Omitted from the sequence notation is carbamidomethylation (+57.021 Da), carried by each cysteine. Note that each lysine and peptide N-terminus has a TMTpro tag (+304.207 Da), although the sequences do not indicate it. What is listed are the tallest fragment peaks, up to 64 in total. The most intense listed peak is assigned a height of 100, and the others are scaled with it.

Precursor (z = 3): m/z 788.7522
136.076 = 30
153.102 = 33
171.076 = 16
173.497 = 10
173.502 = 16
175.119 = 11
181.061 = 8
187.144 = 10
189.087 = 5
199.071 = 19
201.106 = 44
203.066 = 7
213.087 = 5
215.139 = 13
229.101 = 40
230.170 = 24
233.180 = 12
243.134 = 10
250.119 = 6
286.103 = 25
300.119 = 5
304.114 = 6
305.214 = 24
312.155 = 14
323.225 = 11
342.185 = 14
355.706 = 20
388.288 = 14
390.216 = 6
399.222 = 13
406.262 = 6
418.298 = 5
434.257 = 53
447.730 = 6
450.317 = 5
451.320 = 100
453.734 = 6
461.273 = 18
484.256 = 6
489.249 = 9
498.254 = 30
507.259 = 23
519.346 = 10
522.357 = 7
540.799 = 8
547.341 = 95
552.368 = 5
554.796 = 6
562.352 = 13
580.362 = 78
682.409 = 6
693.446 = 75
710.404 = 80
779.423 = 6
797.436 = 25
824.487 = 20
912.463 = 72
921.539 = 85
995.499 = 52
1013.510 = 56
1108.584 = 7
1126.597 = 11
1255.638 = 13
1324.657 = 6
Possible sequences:
- EIYSDTLESTPMLEK, 99%
Mods: only the fixed ones; Theoretical neutral mass: 2363.2427 Da; Source protein: Inositol polyphosphate-5-phosphatase A (Inpp5a, D3ZZX1); Species: Rattus norvegicus
Peak annotations:
y1: 451.320
y2: 580.362
y3: 693.446
y4: 824.487
y5: 921.539
y5²⁺: 461.273
b1: 434.257
b2: 547.341
b3: 710.404
b4: 797.436
b5: 912.463
b6: 1013.510
b7: 1126.597
b8: 1255.638
y2-H2O: 562.352
b4-H2O: 779.423
b6-H2O: 995.499
b7-H2O: 1108.584
b9-H2O: 1324.657
a1: 406.262
a2: 519.346
a3: 682.409
int. ST-H2O: 171.076
int. TL-CO: 187.144
int. ST: 189.087
int. PM-CO: 201.106
int. SD: 203.066
int. TL: 215.139
int. PM: 229.101
int. LE: 243.134
int. SDT-H2O: 286.103
int. SDT: 304.114
int. PML: 342.185
Y immonium: 136.076
intact tag: 305.214

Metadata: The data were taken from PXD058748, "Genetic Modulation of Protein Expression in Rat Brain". Material from Rattus norvegicus was analysed. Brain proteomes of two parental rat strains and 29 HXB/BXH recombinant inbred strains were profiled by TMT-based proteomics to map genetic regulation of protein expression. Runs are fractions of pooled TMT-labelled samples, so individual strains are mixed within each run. Sample details: material: whole brain. Digestion protease: trypsin. Acquisition: HCD on Orbitrap Fusion.